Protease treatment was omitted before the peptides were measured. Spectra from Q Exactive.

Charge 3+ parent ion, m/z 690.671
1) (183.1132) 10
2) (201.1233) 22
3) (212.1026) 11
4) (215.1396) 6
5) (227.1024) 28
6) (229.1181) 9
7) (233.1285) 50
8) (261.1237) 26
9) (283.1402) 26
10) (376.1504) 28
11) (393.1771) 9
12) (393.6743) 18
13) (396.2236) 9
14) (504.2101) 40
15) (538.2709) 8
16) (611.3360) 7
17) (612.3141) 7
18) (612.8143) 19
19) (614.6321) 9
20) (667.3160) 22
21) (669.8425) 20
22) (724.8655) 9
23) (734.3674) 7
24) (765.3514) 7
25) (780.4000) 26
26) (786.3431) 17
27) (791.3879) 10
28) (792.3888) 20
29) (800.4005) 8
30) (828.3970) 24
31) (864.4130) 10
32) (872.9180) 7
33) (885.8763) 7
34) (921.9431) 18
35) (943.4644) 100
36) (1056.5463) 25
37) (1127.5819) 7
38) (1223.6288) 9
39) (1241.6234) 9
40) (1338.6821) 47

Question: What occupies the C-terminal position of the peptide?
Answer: Proline (P).

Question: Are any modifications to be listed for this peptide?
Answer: No, none.

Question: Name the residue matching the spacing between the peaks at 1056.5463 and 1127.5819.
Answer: The spacing of 71.0356 matches alanine (A), whose residue mass is 71.0371.

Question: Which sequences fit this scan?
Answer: {"IDPYDQPNAIYIERHEP": "firm, 99%"}

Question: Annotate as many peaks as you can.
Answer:
201.1233: a2
212.1026: int(PN)
227.1024: y2-18
229.1181: b2
261.1237: y4-17^2
283.1402: int(PNA)
376.1504: int(DPY)
396.2236: int(PNAI)
504.2101: int(PYDQ)
538.2709: y4
612.3141: y10-18^2
614.6321: y15^3
667.3160: y5
669.8425: y11^2
724.8655: y12-18^2
780.4000: y6
791.3879: y13^2
864.4130: y14-17^2
872.9180: y14^2
943.4644: y7
1056.5463: y8
1127.5819: y9
1223.6288: y10-18
1241.6234: y10
1338.6821: y11